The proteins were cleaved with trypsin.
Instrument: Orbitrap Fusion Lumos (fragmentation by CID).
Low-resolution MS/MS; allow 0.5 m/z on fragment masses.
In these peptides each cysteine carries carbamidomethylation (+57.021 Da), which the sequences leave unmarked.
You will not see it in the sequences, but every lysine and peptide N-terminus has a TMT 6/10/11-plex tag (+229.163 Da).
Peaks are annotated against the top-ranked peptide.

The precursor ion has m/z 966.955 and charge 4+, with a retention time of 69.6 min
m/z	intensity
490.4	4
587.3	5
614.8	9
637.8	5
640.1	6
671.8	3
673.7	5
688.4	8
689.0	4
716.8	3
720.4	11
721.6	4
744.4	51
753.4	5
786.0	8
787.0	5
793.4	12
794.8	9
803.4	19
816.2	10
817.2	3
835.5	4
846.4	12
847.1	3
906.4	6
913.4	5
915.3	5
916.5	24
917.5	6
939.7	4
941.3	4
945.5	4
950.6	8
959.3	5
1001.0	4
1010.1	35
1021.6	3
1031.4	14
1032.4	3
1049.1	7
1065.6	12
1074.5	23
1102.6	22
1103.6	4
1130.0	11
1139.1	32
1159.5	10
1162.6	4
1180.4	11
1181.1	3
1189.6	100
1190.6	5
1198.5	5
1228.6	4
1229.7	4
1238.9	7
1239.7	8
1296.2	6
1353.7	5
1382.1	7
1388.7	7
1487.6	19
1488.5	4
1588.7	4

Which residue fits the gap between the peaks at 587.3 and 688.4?
The gap comes to 101.1. The residue that fits is threonine (T), residue mass 101.0.

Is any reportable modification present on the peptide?
Yes, it is modified: formylation on S9.

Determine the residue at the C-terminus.
Lysine, i.e. K.

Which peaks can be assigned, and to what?
mz,ion
490.4,y2 +NK
720.4,y4 +TE
835.5,y5 +D
906.4,y6 +A
1102.6,y8 +PV
1239.7,y9 +H
689.0,y10 2+ +H
753.4,y11 2+ +E
846.4,y13 2+ +GE
1010.1,y16 2+ +TPE
1074.5,y17 2+ +E
1139.1,y18 2+ +E
1189.6,y19 2+ +T
793.4,y19 3+
1296.2,y21 2+ +NV
1353.7,y22 2+ +S(+27.99)
587.3,b3 +DEL
688.4,b4 +T
803.4,b5 +D
916.5,b6 +L
1031.4,b7 +D
1159.5,b8 +Q
1388.7,b10 +S(+27.99)N
1487.6,b11 +V
744.4,b11 2+
1588.7,b12 +T
794.8,b12 2+
1382.1,b22 2+
950.6,y15-H2O 2+
1065.6,y17-H2O 2+
1130.0,y18-H2O 2+
1180.4,b19 2+ or y19-H2O 2+
721.6,y4 13C
917.5,b6 13C
1032.4,b7 13C
1103.6,y8 13C
1488.5,b11 13C

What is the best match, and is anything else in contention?
DELTDLDQS(+27.99)NVTEETPEGEEHHPVADTENK
Assignment confidence: 90%

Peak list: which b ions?
b3, b4, b5, b6, b7, b8, b10, b11, b12 and b22.

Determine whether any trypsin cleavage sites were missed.
It has none.